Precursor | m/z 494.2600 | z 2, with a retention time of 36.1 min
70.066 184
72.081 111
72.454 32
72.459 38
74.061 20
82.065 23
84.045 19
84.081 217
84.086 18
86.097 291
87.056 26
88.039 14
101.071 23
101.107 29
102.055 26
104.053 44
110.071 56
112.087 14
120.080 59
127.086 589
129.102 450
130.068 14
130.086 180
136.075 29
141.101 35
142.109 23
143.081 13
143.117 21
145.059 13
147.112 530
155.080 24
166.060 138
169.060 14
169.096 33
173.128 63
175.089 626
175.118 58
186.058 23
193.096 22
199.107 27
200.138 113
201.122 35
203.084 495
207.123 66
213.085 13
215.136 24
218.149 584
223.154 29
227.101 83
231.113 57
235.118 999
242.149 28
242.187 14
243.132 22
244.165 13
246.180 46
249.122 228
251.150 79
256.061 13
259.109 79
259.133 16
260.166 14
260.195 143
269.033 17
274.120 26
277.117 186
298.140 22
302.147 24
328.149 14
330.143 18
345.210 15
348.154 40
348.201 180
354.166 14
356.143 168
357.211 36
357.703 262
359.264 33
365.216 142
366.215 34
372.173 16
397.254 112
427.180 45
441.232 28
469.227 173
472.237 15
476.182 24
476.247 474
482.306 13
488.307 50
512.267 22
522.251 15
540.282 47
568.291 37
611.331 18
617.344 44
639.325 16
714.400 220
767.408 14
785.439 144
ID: AMAPEELVK
Certainty: 0.99
PTMs: none; Molecular formula: C43H74N10O14S; Calculated mass: 986.5107 Da; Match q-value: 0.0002
Peak annotations: y1+ at 147.11, y2+ at 246.18, y3+ at 359.26, y4+ at 488.31, y5+ at 617.34, y6+ at 714.40, y6++ at 357.70, y7+ at 785.44, b2+ at 203.08, b3+ at 274.12, y1-H2O+ at 129.10, y1-NH3+ at 130.09, a2+ at 175.09, internal APE at 298.14, internal EEL-H2O at 354.17, internal PEE at 356.14, internal EEL at 372.17, internal APEE at 427.18, internal PEEL at 469.23, internal PEELV at 568.29, imm P at 70.07, imm V at 72.08, imm E-H2O at 84.05, imm K-NH3 at 84.08, imm L/I at 86.10, imm K at 101.11, imm E at 102.06, imm M at 104.05

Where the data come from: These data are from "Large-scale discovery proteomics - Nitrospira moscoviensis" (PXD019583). The sample originates from Nitrospira moscoviensis. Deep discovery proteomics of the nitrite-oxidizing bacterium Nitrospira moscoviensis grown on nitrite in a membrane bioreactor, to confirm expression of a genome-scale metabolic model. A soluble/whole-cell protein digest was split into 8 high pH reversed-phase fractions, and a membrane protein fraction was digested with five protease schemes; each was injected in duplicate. Experimental condition: run type: fraction series; strain: M-1; genome: NZ_CP011801.1; material: cells; medium: NOB mineral salts medium with nitrite; setting: membrane bioreactor, steady state; extract: soluble protein fraction, high pH reversed-phase fractionated; fraction: high pH fraction 2. The proteins underwent trypsin digestion. What were the spectra measured on? Q Exactive.